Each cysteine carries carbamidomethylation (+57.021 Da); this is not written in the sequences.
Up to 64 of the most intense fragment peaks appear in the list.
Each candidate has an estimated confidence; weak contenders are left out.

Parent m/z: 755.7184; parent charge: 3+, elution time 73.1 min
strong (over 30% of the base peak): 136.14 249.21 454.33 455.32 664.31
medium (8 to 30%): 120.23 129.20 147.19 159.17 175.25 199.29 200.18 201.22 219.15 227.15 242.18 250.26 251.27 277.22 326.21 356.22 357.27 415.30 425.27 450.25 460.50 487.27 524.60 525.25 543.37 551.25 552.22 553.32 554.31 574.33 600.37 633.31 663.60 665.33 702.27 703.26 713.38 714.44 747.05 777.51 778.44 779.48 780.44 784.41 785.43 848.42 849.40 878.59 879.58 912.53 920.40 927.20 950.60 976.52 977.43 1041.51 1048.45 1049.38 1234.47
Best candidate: AM(ox)KPEEFAQIQQAIITQM(ox)R
Conf.: very high
Calculated monoisotopic mass: 2264.1293 Da
Precursor error: +1.8 ppm
Matched intensity: 24%
Bonds covered: 11 of 18
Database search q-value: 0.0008
Neutral mass: 2264.133 Da
Residues whose order the peaks leave open: A1-M2, K3-E6, F7-A8, I10-Q11, Q17-M18
Fragment ions: 664.31 is y5; 551.25 is y4; 777.51 is y6; 848.42 is y7; 976.52 is y8; 665.33 is y5 13C; 1048.45 is b9; 702.27 is b6; 175.25 is y1; 219.15 is b2; 1049.38 is b9 13C; 552.22 is y4 13C; 977.43 is y8 13C; 450.25 is y3; 778.44 is y6 13C; 920.40 is b8

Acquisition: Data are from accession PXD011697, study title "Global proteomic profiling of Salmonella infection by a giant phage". The origin of the sample is Salmonella phage SPN3US. Recorded for this sample: material: cells; medium: M9CA medium with glucose. Proteins were proteolysed with trypsin. Measurements were performed with Orbitrap Fusion Lumos as the instrument. Fragment m/z values are accurate only to about 0.5.